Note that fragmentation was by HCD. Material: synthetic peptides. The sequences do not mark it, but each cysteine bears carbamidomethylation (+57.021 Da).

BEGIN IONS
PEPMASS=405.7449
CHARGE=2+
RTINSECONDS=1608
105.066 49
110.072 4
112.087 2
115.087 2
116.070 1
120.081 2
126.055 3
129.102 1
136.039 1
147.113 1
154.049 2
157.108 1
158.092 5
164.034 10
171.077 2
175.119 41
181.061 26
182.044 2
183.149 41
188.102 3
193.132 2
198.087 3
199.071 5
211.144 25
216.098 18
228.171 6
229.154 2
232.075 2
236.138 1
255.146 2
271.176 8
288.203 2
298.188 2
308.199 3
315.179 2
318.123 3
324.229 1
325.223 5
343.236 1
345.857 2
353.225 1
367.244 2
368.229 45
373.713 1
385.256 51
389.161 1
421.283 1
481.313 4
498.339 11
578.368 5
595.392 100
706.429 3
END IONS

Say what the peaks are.
| m/z | ion |
|---|---|
| 175.119 | y1 |
| 288.203 | y2 |
| 385.256 | y3 |
| 498.339 | y4 |
| 595.392 | y5 |
| 216.098 | b2 |
| 157.108 | y1-H2O |
| 158.092 | y1-NH3 |
| 271.176 | y2-NH3 |
| 367.244 | y3-H2O |
| 368.229 | y3-NH3 |
| 481.313 | y4-NH3 |
| 578.368 | y5-NH3 |
| 706.429 | y6-NH3 |
| 198.087 | b2-H2O |
| 199.071 | b2-NH3 |
| 188.102 | a2 |
| 183.149 | int(PL-CO) |
| 211.144 | int(PL) |
| 308.199 | int(PLP) |
| 324.229 | int(LPL) |
| 421.283 | int(PLPL) |
| 112.087 | imm. R-NH3 |

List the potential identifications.
SQPLPLR
Match probability: 99%

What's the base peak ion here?
For m/z 595.392, the assignment is y5: the last 5 residues (PLPLR), charge 1+.

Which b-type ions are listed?
b2.